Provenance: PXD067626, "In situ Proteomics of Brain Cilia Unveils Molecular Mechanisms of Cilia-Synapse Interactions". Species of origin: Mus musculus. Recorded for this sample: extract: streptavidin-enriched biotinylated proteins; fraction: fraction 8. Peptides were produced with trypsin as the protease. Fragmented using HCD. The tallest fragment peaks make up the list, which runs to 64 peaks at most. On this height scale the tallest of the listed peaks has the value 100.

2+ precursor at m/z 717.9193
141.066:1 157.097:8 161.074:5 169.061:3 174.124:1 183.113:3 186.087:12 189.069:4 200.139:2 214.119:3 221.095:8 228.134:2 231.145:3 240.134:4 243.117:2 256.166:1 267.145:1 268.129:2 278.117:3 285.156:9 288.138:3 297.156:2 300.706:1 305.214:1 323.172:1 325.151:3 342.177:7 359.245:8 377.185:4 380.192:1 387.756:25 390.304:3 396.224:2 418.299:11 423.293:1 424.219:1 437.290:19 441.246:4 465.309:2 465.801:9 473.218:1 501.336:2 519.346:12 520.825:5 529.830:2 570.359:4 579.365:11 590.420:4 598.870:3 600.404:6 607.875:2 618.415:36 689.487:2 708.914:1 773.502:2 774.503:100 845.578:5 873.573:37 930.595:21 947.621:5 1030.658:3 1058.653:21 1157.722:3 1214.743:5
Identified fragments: 221.095 -> y2 | 278.117 -> y3 | 377.185 -> y4 | 418.299 -> b1 | 519.346 -> b2 | 618.415 -> b3 | 774.503 -> b5 | 873.573 -> b6 | 930.595 -> b7 | 1058.653 -> b8 | 1157.722 -> b9 | 1214.743 -> b10 | 501.336 -> b2-H2O | 600.404 -> b3-H2O | 390.304 -> a1 | 590.420 -> a3 | 845.578 -> a6 | 1030.658 -> a8 | 708.914 -> p-H2O++ | 157.097 -> int. VG | 161.074 -> int. GM-CO | 186.087 -> int. GQ | 189.069 -> int. GM | 200.139 -> int. QV-CO | 214.119 -> int. GVG | 228.134 -> int. QV | 256.166 -> int. VVG | 285.156 -> int. VGQ | 288.138 -> int. VGM | 342.177 -> int. GVGQ | 305.214 -> tag ion
Peptide matches:
#1 [TMTpro]-ITVVGVGQVGMA, very high
Modifications: a TMTpro tag on the N-terminus | Calculated mass: 1433.8237 Da | Error: +0.3 ppm | Bond coverage: 9 of 11 | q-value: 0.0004 | Taxon: Mus musculus | Specificity: one end was not made by the enzyme